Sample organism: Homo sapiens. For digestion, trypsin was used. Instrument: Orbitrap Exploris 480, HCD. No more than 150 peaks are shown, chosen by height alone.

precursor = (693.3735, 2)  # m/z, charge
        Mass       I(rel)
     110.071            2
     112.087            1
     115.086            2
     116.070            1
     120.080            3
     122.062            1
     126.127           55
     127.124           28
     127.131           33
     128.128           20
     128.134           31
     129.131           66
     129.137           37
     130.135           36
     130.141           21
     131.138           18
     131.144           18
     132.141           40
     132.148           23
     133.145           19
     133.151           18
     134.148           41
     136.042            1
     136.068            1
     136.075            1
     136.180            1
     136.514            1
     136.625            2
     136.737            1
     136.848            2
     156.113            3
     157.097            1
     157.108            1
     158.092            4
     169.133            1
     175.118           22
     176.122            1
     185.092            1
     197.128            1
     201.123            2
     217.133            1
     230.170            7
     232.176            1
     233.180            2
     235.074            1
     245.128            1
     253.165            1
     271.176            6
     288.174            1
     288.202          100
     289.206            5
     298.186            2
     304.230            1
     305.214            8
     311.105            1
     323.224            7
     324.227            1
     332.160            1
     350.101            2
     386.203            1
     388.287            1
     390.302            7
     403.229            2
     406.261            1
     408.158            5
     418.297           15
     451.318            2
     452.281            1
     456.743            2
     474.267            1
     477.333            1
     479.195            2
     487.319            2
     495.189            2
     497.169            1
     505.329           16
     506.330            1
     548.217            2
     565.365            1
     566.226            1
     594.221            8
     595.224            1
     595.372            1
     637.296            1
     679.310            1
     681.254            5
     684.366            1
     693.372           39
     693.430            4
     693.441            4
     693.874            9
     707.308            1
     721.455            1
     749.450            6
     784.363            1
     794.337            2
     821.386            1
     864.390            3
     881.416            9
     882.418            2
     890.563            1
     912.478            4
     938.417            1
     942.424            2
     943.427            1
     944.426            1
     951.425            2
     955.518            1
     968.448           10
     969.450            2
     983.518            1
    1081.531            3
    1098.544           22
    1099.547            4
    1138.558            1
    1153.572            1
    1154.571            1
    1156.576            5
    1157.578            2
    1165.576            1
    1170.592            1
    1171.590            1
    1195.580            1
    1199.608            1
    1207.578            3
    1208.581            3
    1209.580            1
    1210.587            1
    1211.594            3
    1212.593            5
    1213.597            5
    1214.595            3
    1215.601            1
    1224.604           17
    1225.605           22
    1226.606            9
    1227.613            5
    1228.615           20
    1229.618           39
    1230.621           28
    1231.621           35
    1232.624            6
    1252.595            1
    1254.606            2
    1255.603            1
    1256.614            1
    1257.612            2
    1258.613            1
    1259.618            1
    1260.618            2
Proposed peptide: (tmtpro)-LSPFM(diox)ADIR
Reliability: probable
Mods: a TMTpro tag on the N-terminus and dioxidation on M5; Chemical formula: C55[13C]7H101N13[15N]2O18S; Theoretical neutral mass: 1384.7345 Da; Bond coverage: 8 of 8; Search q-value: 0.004; Protein: Filamin-A (FLNA, P21333); Location: 656-664; Organism: Homo sapiens
Interpreted peaks: imm(R-NH3) 112.087, imm(F) 120.080, tag reporter 126.127, tag reporter 127.124, tag reporter 127.131, tag reporter 128.128, tag reporter 128.134, tag reporter 129.131, tag reporter 129.137, tag reporter 130.135, tag reporter 130.141, tag reporter 131.138, tag reporter 131.144, tag reporter 132.141, tag reporter 132.148, tag reporter 133.145, tag reporter 133.151, tag reporter 134.148, int(SP-CO) 157.097, y1-H2O 157.108, y1-NH3 158.092, y1 175.118, y1 isotope 176.122, int(SP) 185.092, int(PF-CO) 217.133, int(M(diox)A) 235.074, int(PF) 245.128, y2-NH3 271.176, y2 288.202, y2 isotope 289.206, intact tag 305.214, int(FM(diox)) 311.105, int(SPF) 332.160, int(M(diox)AD) 350.101, y3-NH3 386.203, a1 390.302, y3 403.229, int(PFM(diox)) 408.158, b1 418.297, y4 474.267, a2 477.333, int(PFM(diox)A) 479.195, b2-H2O 487.319, int(SPFM(diox)) 495.189, int(FM(diox)AD) 497.169, b2 505.329, b2 isotope 506.330, int(PFM(diox)AD) 594.221, int(PFM(diox)AD) isotope 595.224, y5 637.296, p-H2O++ 684.366, p++ 693.372, p++ isotope 693.874, int(PFM(diox)ADI) 707.308, a4 721.455, b4 749.450, y6 784.363, y7-NH3 864.390, y7 881.416, y7 isotope 882.418, b5 912.478, y8-NH3 951.425, a6 955.518, y8 968.448, y8 isotope 969.450, b6 983.518, b7 1098.544, b7 isotope 1099.547